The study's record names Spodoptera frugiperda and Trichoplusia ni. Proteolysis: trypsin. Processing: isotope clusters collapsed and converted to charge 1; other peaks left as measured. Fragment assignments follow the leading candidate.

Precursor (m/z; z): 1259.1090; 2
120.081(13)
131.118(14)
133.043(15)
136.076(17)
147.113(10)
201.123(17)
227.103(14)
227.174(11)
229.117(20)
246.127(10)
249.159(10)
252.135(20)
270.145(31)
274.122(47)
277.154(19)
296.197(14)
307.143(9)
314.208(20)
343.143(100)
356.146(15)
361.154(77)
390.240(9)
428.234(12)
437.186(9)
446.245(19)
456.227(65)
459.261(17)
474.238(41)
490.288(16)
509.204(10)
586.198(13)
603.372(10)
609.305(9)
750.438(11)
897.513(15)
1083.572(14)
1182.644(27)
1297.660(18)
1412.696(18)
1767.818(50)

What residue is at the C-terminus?
That is lysine (K).

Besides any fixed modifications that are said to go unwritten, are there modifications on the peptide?
Yes. Modification list: carbamidomethylation on C2 and deamidation on N10.

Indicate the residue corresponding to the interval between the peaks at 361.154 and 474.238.
The interval measures 113.084 and matches leucine or isoleucine (L/I), residue mass 113.084.

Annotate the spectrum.
343.143  b3-H2O
361.154  b3
456.227  b4-H2O
1767.818  y15
274.122  b2
474.238  b4
1182.644  y10
314.208  int. SII
446.245  a4
277.154  int. IY
1297.660  y11
1412.696  y12
136.076  imm. Y
201.123  int. SI
490.288  y4
133.043  imm. C(cam)
897.513  y7
356.146  int. PEE
227.103  int. PE
296.197  int. SII-H2O
1083.572  y9
586.198  int. PEEN[Deamidated]D
120.081  imm. F
750.438  y6
227.174  int. II
603.372  y5
147.113  y1
249.159  int. IY-CO
246.127  a2
390.240  int. IIY

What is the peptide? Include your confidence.
LC[Carbamidomethyl]SIIYPEEN[Deamidated]DVGEFFLTLEK, near certain

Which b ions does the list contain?
b2, b3 and b4.

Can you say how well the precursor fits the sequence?
The deviation from the calculated m/z of 1259.1089 is +0.1 ppm.

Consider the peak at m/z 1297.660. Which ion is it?
m/z 1297.660 is y11: the last 11 residues (DVGEFFLTLEK), charge 1+.